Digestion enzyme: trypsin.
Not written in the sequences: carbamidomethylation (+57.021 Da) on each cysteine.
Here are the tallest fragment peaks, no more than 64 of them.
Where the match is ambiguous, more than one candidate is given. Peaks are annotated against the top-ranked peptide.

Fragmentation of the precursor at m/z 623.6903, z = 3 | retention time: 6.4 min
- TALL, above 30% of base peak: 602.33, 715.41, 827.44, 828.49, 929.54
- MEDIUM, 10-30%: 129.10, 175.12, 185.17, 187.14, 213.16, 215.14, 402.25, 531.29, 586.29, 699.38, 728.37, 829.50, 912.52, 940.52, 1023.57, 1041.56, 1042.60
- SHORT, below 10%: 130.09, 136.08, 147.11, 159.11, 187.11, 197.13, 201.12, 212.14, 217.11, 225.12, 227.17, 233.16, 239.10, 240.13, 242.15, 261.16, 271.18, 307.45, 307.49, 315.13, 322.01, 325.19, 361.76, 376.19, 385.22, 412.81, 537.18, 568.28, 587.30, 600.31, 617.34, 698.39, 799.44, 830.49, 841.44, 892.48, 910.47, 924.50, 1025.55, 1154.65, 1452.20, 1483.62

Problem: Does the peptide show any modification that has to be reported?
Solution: No.

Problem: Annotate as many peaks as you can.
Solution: y1+ 175.12, y3+ 402.25, y4+ 531.29, y5+ 602.33, y6+ 715.41, y7+ 828.49, y8+ 929.54, b2+ 187.11, b6+ 586.29, b7+ 699.38, b8+ 827.44, b9+ 940.52, b10+ 1041.56, b11+ 1154.65, y2-NH3+ 271.18, y3-NH3+ 385.22, y6-NH3+ 698.39, y8-NH3+ 912.52, b6-H2O+ 568.28, b10-H2O+ 1023.57, a2+ 159.11, a8+ 799.44, internal IT-CO 187.14, internal IT-H2O 197.13, internal IT 215.14, internal IL 227.17, internal LQ 242.15, internal AEN 315.13

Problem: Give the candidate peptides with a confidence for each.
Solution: VSGRGELQITILAENLR (confidence 99%)

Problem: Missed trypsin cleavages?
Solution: 1: after R4.

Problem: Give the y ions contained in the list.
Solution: y1, y3, y4, y5, y6, y7 and y8.

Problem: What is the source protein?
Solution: Large ribosomal subunit assembly factor BipA (bipA, O25225, Helicobacter pylori), residues 356 to 372.